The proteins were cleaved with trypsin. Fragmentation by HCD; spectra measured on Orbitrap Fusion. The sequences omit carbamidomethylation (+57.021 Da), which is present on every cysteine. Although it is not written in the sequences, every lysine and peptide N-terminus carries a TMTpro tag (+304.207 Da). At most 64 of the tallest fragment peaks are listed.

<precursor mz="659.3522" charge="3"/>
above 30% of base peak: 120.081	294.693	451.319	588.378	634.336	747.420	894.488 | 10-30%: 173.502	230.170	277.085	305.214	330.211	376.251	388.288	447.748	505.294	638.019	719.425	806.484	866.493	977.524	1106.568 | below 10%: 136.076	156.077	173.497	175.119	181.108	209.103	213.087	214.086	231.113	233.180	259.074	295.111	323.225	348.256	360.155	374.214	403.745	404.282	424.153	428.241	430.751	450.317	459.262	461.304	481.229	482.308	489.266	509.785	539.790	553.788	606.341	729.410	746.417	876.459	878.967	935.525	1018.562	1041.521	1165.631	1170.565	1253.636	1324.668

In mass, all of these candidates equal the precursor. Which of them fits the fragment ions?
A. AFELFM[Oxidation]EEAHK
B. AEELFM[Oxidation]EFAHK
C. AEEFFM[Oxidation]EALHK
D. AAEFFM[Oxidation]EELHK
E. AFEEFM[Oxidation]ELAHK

B; AEELFM[Oxidation]EFAHK. How many b and y ions does each candidate match? 7 for A, 14 for B, 6 for C, 7 for D and 6 for E.

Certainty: very strong
Explained peaks: 451.319 is y1 | 747.420 is b4 | 634.336 is b3 | 120.081 is F immonium | 588.378 is y2 | 294.693 is y2(2+) | 894.488 is b5 | 305.214 is intact tag | 376.251 is b1 | 505.294 is b2 | 330.211 is y3(2+) | 638.019 is precursor-CH4SO(3+) | 1106.568 is b7-CH4SO | 806.484 is y4 | 866.493 is a5 | 977.524 is b6-CH4SO | 277.085 is M[Oxidation]E internal | 719.425 is a4 | 403.745 is y4(2+) | 1018.562 is y6-CH4SO | 606.341 is a3 | 1170.565 is b7 | 935.525 is y5 | 348.256 is a1 | 424.153 is FM[Oxidation]E internal | 209.103 is AH internal | 459.262 is y5-H2O(2+) | 181.108 is AH-CO internal | 259.074 is M[Oxidation]E-H2O internal | 1253.636 is b8-CH4SO | 295.111 is FM[Oxidation] internal | 1165.631 is y7-CH4SO | 729.410 is b4-H2O | 1324.668 is b9-CH4SO | 1041.521 is b6